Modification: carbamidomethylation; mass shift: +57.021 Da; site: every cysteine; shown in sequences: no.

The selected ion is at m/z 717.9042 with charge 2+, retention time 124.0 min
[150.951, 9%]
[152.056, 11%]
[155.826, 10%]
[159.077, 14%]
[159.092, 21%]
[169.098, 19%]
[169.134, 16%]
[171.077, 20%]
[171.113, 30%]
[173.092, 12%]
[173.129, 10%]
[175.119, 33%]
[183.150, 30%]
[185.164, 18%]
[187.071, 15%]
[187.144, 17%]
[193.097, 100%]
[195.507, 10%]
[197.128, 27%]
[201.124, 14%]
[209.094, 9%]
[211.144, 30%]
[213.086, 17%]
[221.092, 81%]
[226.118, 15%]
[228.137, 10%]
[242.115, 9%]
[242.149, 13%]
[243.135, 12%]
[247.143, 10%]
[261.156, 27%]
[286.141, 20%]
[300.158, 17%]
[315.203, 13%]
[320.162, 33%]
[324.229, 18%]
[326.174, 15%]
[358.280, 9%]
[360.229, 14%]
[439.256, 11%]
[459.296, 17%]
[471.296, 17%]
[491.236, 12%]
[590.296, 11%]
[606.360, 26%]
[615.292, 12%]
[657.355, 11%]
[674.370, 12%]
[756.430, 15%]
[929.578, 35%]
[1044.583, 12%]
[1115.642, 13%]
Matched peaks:
261.156: y2 +NK
360.229: y3 +V
459.296: y4 +V
606.360: y5 +F
929.578: y8 +PLI
1115.642: y10 +AD
221.092: b2 +GY
320.162: b3 +V
193.097: a2
286.141: internal-VAD
324.229: internal-PLI
326.174: internal-DPL
439.256: internal-DPLI
471.296: internal-PLIF
Peptide call: GYVADPLIFVVNK
Assignment confidence: 99%
Modifications: none; Explained intensity: 42%; Protein: TRAP dicarboxylate transporter, DctP subunit (Rmet_1150, Q1LP90); Location: 238-250; Protein's organism: Cupriavidus metallidurans; Precursor neutral mass: 1433.794 Da; Specificity: one end was not made by the enzyme; Order not fixed by the main ion series: G1-Y2, A4-D5, P6-I8, N12-K13

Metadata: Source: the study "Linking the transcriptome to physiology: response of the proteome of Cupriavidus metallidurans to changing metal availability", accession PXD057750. The biological material was derived from Cupriavidus metallidurans CH34. Experimental condition: medium: Tris-buffered mineral salt medium with sodium gluconate. Proteolytic enzyme: trypsin. Note that the data were acquired on Orbitrap Exploris 480 with HCD fragmentation.